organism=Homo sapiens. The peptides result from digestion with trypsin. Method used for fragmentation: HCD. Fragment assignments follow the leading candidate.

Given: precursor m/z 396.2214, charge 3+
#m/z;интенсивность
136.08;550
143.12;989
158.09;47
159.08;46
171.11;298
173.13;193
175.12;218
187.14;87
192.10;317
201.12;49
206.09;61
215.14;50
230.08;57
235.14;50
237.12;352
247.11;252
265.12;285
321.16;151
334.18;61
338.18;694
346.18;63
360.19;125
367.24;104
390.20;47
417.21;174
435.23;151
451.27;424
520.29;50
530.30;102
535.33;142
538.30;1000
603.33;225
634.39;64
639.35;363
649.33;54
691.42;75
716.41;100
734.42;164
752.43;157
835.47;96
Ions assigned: 136.08 = Imm-Y, 143.12 = a2, 158.09 = y1-NH3, 171.11 = b2, 173.13 = internal-SL-CO, 175.12 = y1, 187.14 = internal-TL-CO, 201.12 = internal-SL, 215.14 = internal-TL, 237.12 = internal-YT-CO, 247.11 = internal-YT-H2O, 265.12 = internal-YT, 321.16 = y2-NH3, 334.18 = b3, 338.18 = y2, 417.21 = b4-H2O, 435.23 = b4, 451.27 = y3, 520.29 = y4-H2O, 530.30 = b5-H2O, 538.30 = y4, 639.35 = y5, 734.42 = y6-H2O, 752.43 = y6, 835.47 = y7-H2O
Rank 1: AVYTLTSLYR
Certainty: secure
Runners-up: none
PTMs: none
Chemical formula: C55H87N13O16
Calculated monoisotopic mass: 1185.6394 Da
Mass error: +2.5 ppm
Bond coverage: 8 of 9
Neutral mass: 1185.642 Da
Residues whose order the peaks leave open: A1-V2